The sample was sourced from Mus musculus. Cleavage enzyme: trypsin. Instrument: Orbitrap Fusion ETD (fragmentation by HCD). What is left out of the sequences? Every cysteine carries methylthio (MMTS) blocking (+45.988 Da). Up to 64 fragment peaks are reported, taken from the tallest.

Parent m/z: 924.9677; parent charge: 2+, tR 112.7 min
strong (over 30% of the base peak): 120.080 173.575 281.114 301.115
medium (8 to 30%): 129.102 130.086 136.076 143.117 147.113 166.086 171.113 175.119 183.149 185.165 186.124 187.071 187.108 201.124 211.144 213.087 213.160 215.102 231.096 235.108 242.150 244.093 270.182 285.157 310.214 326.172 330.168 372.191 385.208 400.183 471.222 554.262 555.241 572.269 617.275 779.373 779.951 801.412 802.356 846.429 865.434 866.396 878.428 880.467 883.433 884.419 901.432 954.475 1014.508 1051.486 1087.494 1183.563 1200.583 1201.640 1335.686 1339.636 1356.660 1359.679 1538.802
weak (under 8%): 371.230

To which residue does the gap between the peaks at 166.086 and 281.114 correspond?
Taking the difference yields 115.028, in agreement with aspartate (D), residue mass 115.027.

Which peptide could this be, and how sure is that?
GENVATTEVADIVGLVDF - 99%

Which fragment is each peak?
120.080 imm F, 166.086 y1, 187.071 b2, 270.182 internal-IVG, 281.114 y2, 285.157 internal-NVA, 301.115 b3, 330.168 internal-TEV, 372.191 a4, 385.208 internal-DIVG, 400.183 b4, 471.222 b5, 554.262 b6-H2O, 555.241 b6-NH3, 572.269 b6, 802.356 b8, 883.433 b9-H2O, 901.432 b9, 1087.494 b11, 1183.563 b12-NH3, 1200.583 b12, 1339.636 b14-NH3, 1356.660 b14

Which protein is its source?
Long-chain fatty acid transport protein 2 (Slc27a2, O35488), residues 489 to 506.

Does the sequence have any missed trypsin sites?
Count: 0.

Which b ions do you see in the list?
b2, b3, b4, b5, b6, b8, b9, b11, b12 and b14.

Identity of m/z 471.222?
At m/z 471.222 the ion is b5, which denotes the first 5 residues (GENVA), charge 1+.